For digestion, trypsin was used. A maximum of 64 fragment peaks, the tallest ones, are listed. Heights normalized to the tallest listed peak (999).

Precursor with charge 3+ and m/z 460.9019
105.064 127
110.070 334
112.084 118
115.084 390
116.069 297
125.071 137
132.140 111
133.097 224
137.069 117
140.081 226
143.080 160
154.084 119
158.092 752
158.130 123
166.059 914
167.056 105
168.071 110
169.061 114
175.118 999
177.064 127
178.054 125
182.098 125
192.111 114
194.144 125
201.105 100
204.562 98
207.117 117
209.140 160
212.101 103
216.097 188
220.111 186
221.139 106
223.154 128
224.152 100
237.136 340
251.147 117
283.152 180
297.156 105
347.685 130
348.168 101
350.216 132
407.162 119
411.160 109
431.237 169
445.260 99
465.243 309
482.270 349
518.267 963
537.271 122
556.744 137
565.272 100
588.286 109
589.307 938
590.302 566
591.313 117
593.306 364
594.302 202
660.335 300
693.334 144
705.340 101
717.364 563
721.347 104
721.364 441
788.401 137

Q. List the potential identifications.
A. VHLDQAGAASQGAR
Estimated probability: 99%

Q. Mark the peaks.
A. 175.118 (y1), 431.237 (y4), 518.267 (y5), 589.307 (y6), 660.335 (y7), 717.364 (y8), 788.401 (y9), 237.136 (b2), 350.216 (b3), 465.243 (b4), 593.306 (b5), 297.156 (b5++), 721.364 (b7), 158.092 (y1-NH3), 209.140 (a2), 216.097 (int SQ), 110.070 (imm. H)

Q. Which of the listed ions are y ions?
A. y1, y4, y5, y6, y7, y8 and y9.

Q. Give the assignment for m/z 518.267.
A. The signal at m/z 518.267 corresponds to y5, namely the last 5 residues (SQGAR), charge 1+.